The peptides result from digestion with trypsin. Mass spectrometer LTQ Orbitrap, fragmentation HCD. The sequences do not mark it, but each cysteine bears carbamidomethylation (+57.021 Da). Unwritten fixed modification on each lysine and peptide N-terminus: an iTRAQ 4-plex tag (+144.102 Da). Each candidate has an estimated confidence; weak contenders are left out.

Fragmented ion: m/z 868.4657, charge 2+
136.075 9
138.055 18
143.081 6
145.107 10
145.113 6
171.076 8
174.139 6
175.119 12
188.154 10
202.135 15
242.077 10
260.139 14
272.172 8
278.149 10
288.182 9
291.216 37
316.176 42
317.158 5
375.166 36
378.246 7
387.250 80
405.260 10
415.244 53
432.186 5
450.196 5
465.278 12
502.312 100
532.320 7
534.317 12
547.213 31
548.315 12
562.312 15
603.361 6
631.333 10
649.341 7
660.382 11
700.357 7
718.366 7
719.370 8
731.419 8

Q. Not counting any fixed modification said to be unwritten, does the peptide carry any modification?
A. None.

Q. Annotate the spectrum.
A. 291.216: y1+ +K | 405.260: y2+ +N | 502.312: y3+ +P | 603.361: y4+ +T | 660.382: y5+ +G | 731.419: y6+ +A | 202.135: b1+ +G | 316.176: b2+ +N | 415.244: b3+ +V | 562.312: b4+ +F | 649.341: b5+ +S | 631.333: b5-H2O+ | 718.366: b6-H2O+ | 174.139: a1+ | 288.182: a2+ | 387.250: a3+ | 534.317: a4+ | 143.081: internal AA

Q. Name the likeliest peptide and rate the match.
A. GNVFSSPTAAGTPNK, 0.99

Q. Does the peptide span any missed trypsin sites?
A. No, none.

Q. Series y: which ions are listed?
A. y1, y2, y3, y4, y5 and y6.

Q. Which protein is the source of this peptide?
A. Caldesmon (CALD1, Q05682), residues 719 to 733.